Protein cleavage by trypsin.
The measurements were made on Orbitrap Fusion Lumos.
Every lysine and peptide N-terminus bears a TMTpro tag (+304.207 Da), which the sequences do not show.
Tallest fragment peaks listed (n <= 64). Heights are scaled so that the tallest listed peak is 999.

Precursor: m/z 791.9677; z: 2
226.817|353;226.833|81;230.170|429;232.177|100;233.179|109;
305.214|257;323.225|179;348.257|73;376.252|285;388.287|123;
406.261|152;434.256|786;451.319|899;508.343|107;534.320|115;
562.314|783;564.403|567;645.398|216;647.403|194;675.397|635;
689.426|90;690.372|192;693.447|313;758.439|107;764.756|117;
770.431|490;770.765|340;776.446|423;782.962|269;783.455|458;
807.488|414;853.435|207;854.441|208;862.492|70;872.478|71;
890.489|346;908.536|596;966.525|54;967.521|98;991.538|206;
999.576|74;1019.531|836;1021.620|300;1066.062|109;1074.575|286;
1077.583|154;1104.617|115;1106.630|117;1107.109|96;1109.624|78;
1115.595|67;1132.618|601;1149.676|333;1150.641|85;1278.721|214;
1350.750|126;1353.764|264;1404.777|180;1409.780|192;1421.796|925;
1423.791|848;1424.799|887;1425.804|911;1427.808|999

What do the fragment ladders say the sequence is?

Given a precursor m/z of 791.9677 and a charge of 2+, the neutral mass equals 1581.921 Da.

y ladder (C-terminus first), start = water + proton (19.018):
y1 451.319: +432.301 = K(+304.21)
y2 564.403: +113.084 = L/I
y3 693.447: +129.044 = E
y4 807.488: +114.041 = N
y5 908.536: +101.048 = T
y6 1021.620: +113.084 = L/I
y7 1149.676: +128.056 = Q
Final y -> MH+: 433.25 = E with the terminal +304.21

b-ion series, N-terminus onward, starting at 1.007 (a proton):
b1 434.256: +433.249 = E with the terminal +304.21
b2 562.314: +128.058 = Q
b3 675.397: +113.083 = L/I
b4 776.446: +101.049 = T
b5 890.489: +114.043 = N
b6 1019.531: +129.042 = E
b7 1132.618: +113.087 = L/I
Delta mass, final b ion to full peptide (MH+ minus water): 432.30 = K(+304.21)

Matched to EQLTNELK, 1581.922 Da calc. Telling L from I takes more than these masses.

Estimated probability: 99%
Fragment annotation: tag ion 305.214, a1 406.261, b1 434.256, y1 451.319, a2 534.320, b2 562.314, y2 564.403, a3 647.403, b3 675.397, y3 693.447, b4-H2O 758.439, b4 776.446, precursor-H2O 2+ 782.962, precursor-NH3 2+ 783.455, y4 807.488, a5 862.492, b5-H2O 872.478, b5 890.489, y5 908.536, a6 991.538, b6 1019.531, y6 1021.620, a7 1104.617, b7-NH3 1115.595, b7 1132.618, y7 1149.676